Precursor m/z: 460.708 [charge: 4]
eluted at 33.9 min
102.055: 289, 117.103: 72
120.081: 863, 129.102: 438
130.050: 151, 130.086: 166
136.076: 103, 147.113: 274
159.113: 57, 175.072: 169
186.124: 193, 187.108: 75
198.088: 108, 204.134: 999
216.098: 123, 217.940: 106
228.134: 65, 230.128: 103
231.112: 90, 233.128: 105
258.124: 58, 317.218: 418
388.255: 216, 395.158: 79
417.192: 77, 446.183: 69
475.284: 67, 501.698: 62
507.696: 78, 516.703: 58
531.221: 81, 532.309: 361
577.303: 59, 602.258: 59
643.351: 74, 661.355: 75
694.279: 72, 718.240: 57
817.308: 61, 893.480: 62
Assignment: DSGRDYVSQFEGSALGK and an aluminium ion in place of three protons (+23.958 Da), position not fixed by the fragments
Conf.: probable, 90%
Source protein: Apolipoprotein A-I (APOA1, P02647)
Identified fragments: 102.06 imm E | 120.08 imm F | 129.10 y1-18 | 130.09 y1-17 | 136.08 imm Y | 147.11 y1 | 159.11 y3(2+) | 175.07 a2 | 186.12 y2-18 | 187.11 y2-17 | 198.09 internal-SQ-18 | 204.13 y2 | 216.10 internal-SQ | 317.22 y3 | 388.26 y4 | 475.28 y5 | 507.70 b9-18(2+) | 516.70 b9(2+) | 532.31 y6 | 661.36 y7 | 718.24 b6 | 817.31 b7

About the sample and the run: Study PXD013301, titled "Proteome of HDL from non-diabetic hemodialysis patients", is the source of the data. organism=Homo sapiens. The study characterises the protein composition of HDL particles isolated from plasma of non-diabetic hemodialysis patients and compares it with HDL from healthy potential kidney donors. Label-free quantification identifies HDL proteins that are more or less abundant in hemodialysis patients. Sample conditions: material: HDL from plasma; clinical group: healthy control (potential kidney donor). Proteolysis was carried out with trypsin. For these measurements the instrument was Q Exactive.